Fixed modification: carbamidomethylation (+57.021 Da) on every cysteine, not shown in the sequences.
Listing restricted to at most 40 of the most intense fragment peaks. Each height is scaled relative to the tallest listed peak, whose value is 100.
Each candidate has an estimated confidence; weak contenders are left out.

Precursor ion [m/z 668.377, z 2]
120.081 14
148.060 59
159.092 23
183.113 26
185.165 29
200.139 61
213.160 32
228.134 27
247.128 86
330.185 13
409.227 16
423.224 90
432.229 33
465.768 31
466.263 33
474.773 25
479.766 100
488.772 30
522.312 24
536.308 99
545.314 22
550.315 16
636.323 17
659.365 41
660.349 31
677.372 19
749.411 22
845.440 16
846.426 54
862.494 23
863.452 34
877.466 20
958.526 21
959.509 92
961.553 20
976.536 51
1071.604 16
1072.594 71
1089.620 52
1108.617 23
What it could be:
  QVAQLHWILVE [0.99]
Modifications: none | Theoretical neutral mass: 1334.7347 Da | Intensity explained: 79% | Backbone bonds with an ion: 6 of 10 | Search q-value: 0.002 | Precursor neutral mass: 1334.739 Da | Peptide ends: one end was not made by the enzyme | Order not fixed by the main ion series: Q1-V2, A3-H6
Ions assigned:
148.060 y1
247.128 y2
1108.617 y9
228.134 b2
677.372 b6
863.452 b7
432.229 b7 2+
976.536 b8
488.772 b8 2+
1089.620 b9
545.314 b9 2+
660.349 b6-NH3
330.185 b6-H2O 2+
845.440 b7-H2O
846.426 b7-NH3
423.224 b7-H2O 2+
958.526 b8-H2O
959.509 b8-NH3
479.766 b8-H2O 2+
1071.604 b9-H2O
1072.594 b9-NH3
536.308 b9-H2O 2+
200.139 a2
185.165 internal LV-CO
213.160 internal LV
550.315 internal LHWI
159.092 imm. W

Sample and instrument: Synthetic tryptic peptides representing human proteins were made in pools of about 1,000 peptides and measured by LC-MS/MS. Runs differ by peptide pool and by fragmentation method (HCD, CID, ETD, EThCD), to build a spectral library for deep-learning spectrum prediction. Recorded for this sample: run type: standard; material: synthetic tryptic peptide pool. How were the spectra acquired? On Orbitrap Fusion ETD, using HCD. Source: synthetic peptides.